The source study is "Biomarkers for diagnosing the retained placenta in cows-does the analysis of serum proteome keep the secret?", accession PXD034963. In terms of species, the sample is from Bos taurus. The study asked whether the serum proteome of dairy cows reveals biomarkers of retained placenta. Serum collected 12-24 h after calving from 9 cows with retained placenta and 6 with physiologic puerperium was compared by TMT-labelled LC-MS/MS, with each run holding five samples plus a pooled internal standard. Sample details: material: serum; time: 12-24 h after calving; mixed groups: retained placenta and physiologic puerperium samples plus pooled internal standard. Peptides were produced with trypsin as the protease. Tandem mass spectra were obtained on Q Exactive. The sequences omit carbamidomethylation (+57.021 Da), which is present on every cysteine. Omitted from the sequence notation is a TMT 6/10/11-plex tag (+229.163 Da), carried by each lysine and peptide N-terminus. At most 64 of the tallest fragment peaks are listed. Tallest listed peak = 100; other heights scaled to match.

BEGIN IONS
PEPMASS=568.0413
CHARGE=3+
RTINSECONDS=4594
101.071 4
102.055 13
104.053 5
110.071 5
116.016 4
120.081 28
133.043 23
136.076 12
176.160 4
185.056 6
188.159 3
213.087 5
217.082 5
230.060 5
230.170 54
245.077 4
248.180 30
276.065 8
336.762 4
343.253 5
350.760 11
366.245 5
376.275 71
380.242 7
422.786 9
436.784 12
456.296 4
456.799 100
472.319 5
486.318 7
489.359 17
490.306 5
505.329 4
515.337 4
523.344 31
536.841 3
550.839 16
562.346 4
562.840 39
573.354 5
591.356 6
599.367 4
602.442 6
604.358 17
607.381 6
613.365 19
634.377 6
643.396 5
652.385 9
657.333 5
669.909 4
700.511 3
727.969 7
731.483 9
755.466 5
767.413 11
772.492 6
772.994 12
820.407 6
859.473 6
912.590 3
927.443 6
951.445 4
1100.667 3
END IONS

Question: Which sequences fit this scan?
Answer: VDAKVEIIK (prob. 99%)

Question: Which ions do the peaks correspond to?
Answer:
* 376.275 = y1
* 230.170 = tag ion
* 489.359 = y2
* 550.839 = b6 2+
* 102.055 = imm. E
* 436.784 = b4 2+
* 731.483 = y4
* 486.318 = b5 2+
* 607.381 = b7 2+
* 602.442 = y3
* 366.245 = y4 2+
* 643.396 = int DAKV
* 1100.667 = b6